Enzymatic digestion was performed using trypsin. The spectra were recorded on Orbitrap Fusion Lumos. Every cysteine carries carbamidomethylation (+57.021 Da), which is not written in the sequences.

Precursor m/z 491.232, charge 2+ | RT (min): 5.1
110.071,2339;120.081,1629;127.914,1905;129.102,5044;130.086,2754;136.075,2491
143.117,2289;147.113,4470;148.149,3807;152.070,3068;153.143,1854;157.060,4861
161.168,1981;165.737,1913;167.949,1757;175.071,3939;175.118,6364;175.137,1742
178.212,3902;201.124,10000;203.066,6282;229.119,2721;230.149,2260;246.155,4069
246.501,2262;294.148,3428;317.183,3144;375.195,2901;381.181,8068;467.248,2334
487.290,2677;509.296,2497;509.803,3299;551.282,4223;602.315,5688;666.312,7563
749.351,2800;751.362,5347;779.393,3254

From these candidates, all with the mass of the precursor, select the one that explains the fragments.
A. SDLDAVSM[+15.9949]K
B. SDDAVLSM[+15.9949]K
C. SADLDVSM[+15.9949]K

SDLDAVSM[+15.9949]K (A). How many b and y ions does each candidate match? 7 for A, 5 for B and 3 for C.

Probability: 99%
Assigned peaks: 129.102 (y1-H2O) | 130.086 (y1-NH3) | 147.113 (y1) | 175.071 (a2) | 203.066 (b2) | 230.149 (y2-CH4SO) | 294.148 (y2) | 317.183 (y3-CH4SO) | 381.181 (y3) | 487.290 (y5-CH4SO) | 551.282 (y5) | 602.315 (y6-CH4SO) | 666.312 (y6) | 779.393 (y7)